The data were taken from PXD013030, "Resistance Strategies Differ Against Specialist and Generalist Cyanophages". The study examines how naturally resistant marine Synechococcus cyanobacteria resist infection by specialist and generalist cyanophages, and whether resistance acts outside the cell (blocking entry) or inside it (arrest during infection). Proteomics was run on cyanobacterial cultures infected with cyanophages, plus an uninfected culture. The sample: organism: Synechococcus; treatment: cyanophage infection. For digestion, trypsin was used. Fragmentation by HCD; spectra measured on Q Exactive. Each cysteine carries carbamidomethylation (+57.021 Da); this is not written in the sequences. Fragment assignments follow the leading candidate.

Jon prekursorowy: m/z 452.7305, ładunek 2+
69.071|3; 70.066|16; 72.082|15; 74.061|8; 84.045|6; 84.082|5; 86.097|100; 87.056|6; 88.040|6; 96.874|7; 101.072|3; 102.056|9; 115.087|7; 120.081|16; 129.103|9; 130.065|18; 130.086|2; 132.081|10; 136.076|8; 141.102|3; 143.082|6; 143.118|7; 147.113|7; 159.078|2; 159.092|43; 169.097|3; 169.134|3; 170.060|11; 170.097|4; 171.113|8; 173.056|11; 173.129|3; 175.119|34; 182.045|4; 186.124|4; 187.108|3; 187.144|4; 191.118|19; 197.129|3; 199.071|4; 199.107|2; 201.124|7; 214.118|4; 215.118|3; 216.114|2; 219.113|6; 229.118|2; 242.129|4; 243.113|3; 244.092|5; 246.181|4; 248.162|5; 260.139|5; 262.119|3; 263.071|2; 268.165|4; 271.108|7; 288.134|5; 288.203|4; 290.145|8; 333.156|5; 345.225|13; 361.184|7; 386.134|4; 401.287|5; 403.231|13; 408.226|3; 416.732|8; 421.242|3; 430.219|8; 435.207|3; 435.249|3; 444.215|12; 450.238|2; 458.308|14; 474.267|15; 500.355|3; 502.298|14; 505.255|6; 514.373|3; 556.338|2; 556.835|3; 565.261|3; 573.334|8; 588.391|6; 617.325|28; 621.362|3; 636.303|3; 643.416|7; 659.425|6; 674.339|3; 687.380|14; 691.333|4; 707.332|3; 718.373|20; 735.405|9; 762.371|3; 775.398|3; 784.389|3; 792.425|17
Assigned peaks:
175.119	y1+
290.145	y2+
403.231	y3+
502.298	y4+
617.325	y5+
718.373	y6+
288.134	b2+
260.139	a2+
444.215	precursor-NH3++
72.082	imm. V
74.061	imm. T
86.097	imm. L/I
88.040	imm. D
159.092	imm. W
Peptide call: WTDVIDR
Probability correct: 99%
Not ruled out: -
Modifications: none
Chemical formula: C40H61N11O13
Precursor mass error: +1.6 ppm
Explained intensity: 38%
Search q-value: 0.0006
Precursor neutral mass: 903.446 Da